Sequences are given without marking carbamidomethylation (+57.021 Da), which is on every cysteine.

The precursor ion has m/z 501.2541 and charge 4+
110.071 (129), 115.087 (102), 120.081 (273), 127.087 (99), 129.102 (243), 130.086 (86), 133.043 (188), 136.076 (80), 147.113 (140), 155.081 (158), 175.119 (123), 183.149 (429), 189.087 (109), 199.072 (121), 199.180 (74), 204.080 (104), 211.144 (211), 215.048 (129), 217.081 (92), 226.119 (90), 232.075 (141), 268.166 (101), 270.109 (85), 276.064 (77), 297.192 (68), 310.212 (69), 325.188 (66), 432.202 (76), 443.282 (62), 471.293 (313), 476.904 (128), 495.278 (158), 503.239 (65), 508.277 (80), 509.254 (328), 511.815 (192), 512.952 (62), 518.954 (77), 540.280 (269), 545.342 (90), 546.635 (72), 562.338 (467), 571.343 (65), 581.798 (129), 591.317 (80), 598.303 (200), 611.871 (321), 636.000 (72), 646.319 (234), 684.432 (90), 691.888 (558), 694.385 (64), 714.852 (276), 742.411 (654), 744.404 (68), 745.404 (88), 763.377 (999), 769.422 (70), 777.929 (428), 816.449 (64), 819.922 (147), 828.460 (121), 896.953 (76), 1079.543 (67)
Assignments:
mz,ion
175.119,y1
545.342,y5
443.282,y8++
511.815,y9++
562.338,y10++
611.871,y11++
691.888,y12++
742.411,y13++
495.278,y13+++
777.929,y14++
518.954,y14+++
828.460,y15++
232.075,b2
471.293,y4-NH3
769.422,y14-NH3++
204.080,a2
110.071,Imm-H
133.043,Imm-C(cam)
Interpretation: ACDTATCVTHRLAGLLSR
Confidence in the match: 0.99
Lower-ranked matches: none
Chemical formula: C81H140N28O27S2
Matched intensity: 38%
Backbone bonds with an ion: 11 of 17

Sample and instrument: Conditions of this sample: run type: standard. Peptide fragmentation: HCD. Sample: chemically synthesised peptides.